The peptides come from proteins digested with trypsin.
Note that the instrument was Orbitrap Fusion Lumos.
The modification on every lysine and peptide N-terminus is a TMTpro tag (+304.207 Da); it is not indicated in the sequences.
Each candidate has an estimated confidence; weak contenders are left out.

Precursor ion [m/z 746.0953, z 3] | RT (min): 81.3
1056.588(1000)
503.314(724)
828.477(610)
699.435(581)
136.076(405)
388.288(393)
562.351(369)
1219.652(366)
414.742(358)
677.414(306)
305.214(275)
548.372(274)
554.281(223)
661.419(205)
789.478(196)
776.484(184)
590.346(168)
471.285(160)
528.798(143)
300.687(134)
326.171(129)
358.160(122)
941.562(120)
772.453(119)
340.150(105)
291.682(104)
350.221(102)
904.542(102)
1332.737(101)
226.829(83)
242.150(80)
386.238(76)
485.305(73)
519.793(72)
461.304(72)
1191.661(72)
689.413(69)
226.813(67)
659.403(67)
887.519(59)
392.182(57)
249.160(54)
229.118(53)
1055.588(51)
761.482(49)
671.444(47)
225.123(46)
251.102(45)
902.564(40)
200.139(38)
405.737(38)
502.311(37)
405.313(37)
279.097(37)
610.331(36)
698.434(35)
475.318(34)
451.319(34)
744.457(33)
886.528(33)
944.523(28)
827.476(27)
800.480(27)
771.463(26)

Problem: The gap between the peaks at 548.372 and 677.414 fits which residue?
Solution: The spacing of 129.042 matches glutamate (E), whose residue mass is 129.043.

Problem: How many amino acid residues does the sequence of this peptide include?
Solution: Residues: 14.

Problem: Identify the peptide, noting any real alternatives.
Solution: PTPVELDYIQVEKP - 99%

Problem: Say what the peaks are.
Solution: y2 +KP 548.372 | y3 +E 677.414 | y4 +V 776.484 | y5 +Q 904.542 | b2 +PT 503.314 | b4 +PV 699.435 | b5 +E 828.477 | b6 +L 941.562 | b7 +D 1056.588 | b8 +Y 1219.652 | b9 +I 1332.737 | y3-H2O 659.403 | y5-H2O 886.528 | y5-NH3 887.519 | b2-H2O 485.305 | a2 475.318 | a4 671.444 | a5 800.480 | a8 1191.661 | int VE 229.118 | int IQ 242.150 | int DY-CO 251.102 | int DY 279.097 | int PVE 326.171 | int ELD-H2O 340.150 | int ELD 358.160 | int LDY 392.182 | int PVELD 554.281 | int EK 562.351 | int VEK 661.419 | int QVEK 789.478 | Imm-Y 136.076 | whole tag 305.214

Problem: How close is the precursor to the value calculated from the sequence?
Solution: m/z (calc) = 746.0955; error = -0.3 ppm.

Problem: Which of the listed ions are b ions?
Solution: b2, b4, b5, b6, b7, b8 and b9.

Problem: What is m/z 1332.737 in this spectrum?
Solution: The ion observed at m/z 1332.737 is b9. It represents the first 9 residues (PTPVELDYI), charge 1+.

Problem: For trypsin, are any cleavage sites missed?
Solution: No.